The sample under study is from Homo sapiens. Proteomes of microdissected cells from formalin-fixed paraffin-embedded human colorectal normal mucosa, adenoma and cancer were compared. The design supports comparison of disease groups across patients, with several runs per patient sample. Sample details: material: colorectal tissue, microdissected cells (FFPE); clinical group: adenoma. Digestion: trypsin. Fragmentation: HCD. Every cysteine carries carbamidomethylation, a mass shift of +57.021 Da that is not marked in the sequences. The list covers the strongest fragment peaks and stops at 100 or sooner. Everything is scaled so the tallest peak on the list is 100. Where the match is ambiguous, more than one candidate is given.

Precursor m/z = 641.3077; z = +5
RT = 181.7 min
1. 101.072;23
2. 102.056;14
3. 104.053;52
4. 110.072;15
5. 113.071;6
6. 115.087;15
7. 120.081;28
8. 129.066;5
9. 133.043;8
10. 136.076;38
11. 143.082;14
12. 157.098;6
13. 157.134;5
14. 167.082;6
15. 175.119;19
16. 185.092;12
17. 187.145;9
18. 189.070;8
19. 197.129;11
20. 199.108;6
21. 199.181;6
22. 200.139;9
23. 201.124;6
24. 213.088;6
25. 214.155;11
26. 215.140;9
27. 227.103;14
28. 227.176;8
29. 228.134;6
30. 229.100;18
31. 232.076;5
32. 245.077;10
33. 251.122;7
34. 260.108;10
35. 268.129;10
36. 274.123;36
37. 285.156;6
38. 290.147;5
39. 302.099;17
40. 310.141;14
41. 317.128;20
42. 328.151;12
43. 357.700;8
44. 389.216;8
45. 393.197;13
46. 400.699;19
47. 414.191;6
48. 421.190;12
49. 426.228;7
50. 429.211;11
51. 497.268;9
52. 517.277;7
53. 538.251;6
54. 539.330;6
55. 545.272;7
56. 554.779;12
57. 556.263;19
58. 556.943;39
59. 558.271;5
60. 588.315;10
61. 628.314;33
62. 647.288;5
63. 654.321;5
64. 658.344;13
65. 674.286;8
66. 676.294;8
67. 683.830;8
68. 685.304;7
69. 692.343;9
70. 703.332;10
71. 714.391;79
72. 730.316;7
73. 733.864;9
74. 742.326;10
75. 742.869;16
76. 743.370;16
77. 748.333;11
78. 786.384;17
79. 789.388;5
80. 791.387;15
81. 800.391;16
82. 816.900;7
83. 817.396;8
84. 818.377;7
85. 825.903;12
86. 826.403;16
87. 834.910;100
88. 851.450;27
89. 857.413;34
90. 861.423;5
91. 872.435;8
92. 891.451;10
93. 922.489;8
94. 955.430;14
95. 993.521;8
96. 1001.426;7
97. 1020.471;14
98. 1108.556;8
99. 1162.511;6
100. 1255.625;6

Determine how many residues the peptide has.
Residue count: 29.

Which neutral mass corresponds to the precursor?
Computed: 3201.502 Da. Method: (m/z − 1.00728) × 5.

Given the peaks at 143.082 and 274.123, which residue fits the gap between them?
Here the gap is 131.041, a match for methionine (M) with its residue mass of 131.040.

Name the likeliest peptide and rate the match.
AAMFPETLDEGMQIPSTQFDAAHPTNVQR
Estimated probability: 99%

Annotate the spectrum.
ion	m/z
y1	175.12
y6	714.39
y6 2+	357.70
y7	851.45
y7 2+	426.23
y8	922.49
y9	993.52
y9 2+	497.27
y10	1108.56
y10 2+	554.78
y11	1255.63
y11 2+	628.31
y12 2+	692.34
y13 2+	742.87
y14 2+	786.38
y15 2+	834.91
y15 3+	556.94
y16 2+	891.45
b2	143.08
b3	274.12
b4	421.19
b6	647.29
b7	748.33
b8	861.42
b11	1162.51
y12-NH3 2+	683.83
y13-H2O 2+	733.86
y15-H2O 2+	825.90
y15-NH3 2+	826.40
a2	115.09
a4	393.20
PS-CO internal	157.10
PS-H2O internal	167.08
PS internal	185.09
TL-CO internal	187.15
GM internal	189.07
TL-H2O internal	197.13
PT internal	199.11
VQ-CO internal	200.14
TL internal	215.14
PE internal	227.10
VQ internal	228.13
DE internal	245.08
MQ internal	260.11
DEG internal	302.10
PET-H2O internal	310.14
GMQ internal	317.13
PET internal	328.15
PETLD internal	556.26
PSTQFD internal	676.29
PETLDE internal	685.30
imm. Q	101.07
imm. E	102.06
imm. M	104.05
imm. H	110.07
imm. F	120.08
y13 2+ isotope	743.37

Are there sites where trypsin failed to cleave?
Zero missed sites.